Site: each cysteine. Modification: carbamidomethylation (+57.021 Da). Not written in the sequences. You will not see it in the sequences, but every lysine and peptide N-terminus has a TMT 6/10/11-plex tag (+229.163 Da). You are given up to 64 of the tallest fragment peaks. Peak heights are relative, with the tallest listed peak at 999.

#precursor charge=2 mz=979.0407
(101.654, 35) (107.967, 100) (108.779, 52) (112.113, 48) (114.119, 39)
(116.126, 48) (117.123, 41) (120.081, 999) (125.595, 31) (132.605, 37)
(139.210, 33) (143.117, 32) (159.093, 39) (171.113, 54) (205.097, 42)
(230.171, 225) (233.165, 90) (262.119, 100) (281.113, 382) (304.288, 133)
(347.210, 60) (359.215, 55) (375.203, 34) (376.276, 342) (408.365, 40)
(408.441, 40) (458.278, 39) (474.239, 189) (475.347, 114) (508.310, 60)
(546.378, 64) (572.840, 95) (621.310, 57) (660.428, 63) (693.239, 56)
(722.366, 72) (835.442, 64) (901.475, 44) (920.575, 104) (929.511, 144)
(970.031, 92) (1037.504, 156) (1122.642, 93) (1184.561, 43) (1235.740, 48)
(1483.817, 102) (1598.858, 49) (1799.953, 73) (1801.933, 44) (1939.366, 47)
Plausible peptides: {"EDFTLSDFINAVK": "high"}
Molecular formula: C84[13C]8H143N17[15N]2O27 | Calculated monoisotopic mass: 1956.0610 Da | Intensity explained: 60% | Backbone bonds with an ion: 11 of 12 | Species: Rattus norvegicus | Precursor neutral mass: 1956.067 Da | Stretches of unproven order: S6-D7
Annotation: immonium F at 120.081; internal AV-CO at 143.117; internal AV at 171.113; cleaved tag at 230.171; b1 at 359.215; internal FIN at 375.203; y1 at 376.276; b2 at 474.239; y2 at 475.347; y3 at 546.378; b3 at 621.310; y4 at 660.428; b4 at 722.366; b5 at 835.442; y6 at 920.575; parent-H2O²⁺ at 970.031; b7 at 1037.504; y8 at 1122.642; b8 at 1184.561; y9 at 1235.740; y11 at 1483.817; y12 at 1598.858

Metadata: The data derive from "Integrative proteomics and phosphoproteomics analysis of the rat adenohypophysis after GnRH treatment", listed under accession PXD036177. The specimen is from Rattus norvegicus. Conditions of this sample: material: adenohypophysis; multiplexed conditions: negative control and GnRH (gonadorelin) treated. Enzyme: trypsin. Spectra were acquired by HCD fragmentation; the instrument was Q Exactive HF.